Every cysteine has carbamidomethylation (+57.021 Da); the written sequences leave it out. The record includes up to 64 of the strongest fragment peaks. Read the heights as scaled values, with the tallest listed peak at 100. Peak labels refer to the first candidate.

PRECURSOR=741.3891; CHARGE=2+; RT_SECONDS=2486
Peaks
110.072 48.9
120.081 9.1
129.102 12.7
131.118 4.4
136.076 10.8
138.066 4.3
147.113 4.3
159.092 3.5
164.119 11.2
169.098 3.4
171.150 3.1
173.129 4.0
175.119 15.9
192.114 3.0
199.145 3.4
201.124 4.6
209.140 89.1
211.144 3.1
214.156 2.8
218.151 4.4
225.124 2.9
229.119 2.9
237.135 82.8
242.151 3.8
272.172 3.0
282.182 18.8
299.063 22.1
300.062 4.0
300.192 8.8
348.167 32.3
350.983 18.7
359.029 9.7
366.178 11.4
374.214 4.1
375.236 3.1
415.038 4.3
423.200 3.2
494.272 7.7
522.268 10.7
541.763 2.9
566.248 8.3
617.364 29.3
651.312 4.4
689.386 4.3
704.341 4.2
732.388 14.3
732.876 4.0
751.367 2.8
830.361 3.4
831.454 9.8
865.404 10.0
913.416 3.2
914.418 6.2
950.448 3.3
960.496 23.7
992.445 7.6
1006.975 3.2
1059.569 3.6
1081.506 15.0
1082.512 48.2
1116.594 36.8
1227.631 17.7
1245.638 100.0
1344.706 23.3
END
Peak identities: {"y1": 175.119, "y3": 375.236, "y5": 617.364, "y6": 732.388, "y7": 831.454, "y8": 960.496, "y9": 1059.569, "y10": 1116.594, "y11": 1245.638, "y12": 1344.706, "b2": 237.135, "b3": 366.178, "b4": 423.200, "b5": 522.268, "b6": 651.312, "b8": 865.404, "y11-H2O": 1227.631, "b3-H2O": 348.167, "a2": 209.140, "a5": 494.272, "parent-NH3 2+": 732.876, "int. SI-CO": 173.129, "int. SI": 201.124, "int. VE": 229.119, "imm. H": 110.072}
Putative IDs:
1. HVEGVEVDLESIR [firm]
Elemental formula: C63H104N18O23; Monoisotopic mass: 1480.7522 Da; Matched intensity: 67%; Bond coverage: 10 of 12; Source protein: N-acetylgalactosaminyltransferase 7 (GALNT7, Q86SF2); Protein's organism: Homo sapiens; Order not fixed by the main ion series: L9-E10, S11-I12

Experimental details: Sample source (organism): Homo sapiens. The data were collected using HCD fragmentation.